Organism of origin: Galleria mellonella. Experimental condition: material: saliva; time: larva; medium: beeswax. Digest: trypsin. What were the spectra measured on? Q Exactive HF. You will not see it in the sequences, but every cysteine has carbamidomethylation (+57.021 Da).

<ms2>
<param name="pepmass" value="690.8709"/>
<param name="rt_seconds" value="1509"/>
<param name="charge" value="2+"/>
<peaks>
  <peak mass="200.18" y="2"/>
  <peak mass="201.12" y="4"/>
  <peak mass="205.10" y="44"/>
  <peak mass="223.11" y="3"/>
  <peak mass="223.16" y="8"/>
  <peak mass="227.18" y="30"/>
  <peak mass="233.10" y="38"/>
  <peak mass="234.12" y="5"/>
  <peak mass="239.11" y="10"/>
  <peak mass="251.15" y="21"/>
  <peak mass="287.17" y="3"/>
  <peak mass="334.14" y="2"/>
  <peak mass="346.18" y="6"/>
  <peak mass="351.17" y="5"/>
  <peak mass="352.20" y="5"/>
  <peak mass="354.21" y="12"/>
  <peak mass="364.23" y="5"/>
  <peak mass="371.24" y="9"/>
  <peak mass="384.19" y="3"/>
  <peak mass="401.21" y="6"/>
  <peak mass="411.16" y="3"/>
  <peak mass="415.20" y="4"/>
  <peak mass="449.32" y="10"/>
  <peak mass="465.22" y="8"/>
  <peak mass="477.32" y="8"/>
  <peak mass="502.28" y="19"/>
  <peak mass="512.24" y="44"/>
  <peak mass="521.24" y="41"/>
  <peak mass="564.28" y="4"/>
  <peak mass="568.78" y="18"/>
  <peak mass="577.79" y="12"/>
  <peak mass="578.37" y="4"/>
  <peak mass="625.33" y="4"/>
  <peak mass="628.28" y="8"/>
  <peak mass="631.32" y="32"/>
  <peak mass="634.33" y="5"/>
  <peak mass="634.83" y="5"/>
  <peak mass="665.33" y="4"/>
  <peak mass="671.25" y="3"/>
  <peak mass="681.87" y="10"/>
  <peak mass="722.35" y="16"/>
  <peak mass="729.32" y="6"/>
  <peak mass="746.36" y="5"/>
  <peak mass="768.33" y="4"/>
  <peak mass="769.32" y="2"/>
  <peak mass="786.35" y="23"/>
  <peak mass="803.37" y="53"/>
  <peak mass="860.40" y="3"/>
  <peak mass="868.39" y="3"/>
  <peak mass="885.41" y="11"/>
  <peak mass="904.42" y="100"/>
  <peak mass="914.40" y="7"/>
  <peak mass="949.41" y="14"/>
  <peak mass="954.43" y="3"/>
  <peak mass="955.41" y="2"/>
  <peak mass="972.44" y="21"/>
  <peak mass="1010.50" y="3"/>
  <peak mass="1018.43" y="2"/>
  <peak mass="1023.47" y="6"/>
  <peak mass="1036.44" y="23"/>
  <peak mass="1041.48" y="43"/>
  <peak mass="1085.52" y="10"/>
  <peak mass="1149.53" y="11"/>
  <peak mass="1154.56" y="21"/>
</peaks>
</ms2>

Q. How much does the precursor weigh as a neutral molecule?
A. Applying (m/z − 1.00728) × 2 yields 1379.727 Da.

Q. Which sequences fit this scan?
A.
- ILLHTGDEMPVR (0.99)

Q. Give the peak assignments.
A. y3 at 371.24, y4 at 502.28, y5 at 631.32, y6 at 746.36, y7 at 803.37, y8 at 904.42, y9 at 1041.48, y9^2 at 521.24, y10 at 1154.56, y10^2 at 577.79, y11^2 at 634.33, b2 at 227.18, b4 at 477.32, b5 at 578.37, b9 at 1010.50, y3-NH3 at 354.21, y6-NH3 at 729.32, y7-NH3 at 786.35, y9-H2O at 1023.47, y9-H2O^2 at 512.24, y10-H2O^2 at 568.78, y11-H2O^2 at 625.33, a4 at 449.32, precursor-H2O^2 at 681.87, internal LH-CO at 223.16, internal HT at 239.11, internal LH at 251.15, internal LHT at 352.20, internal LLH at 364.23, internal HTGD at 411.16, y11^2+i at 634.83
Probably mixed in: TMLSYGTYNM(ox)GK, charge 2, m/z 691.31; its peaks: b2 at 233.10, b3 at 346.18, y3 at 351.17, y5 at 628.28, y8 at 949.41, y9 at 1036.44, y10 at 1149.53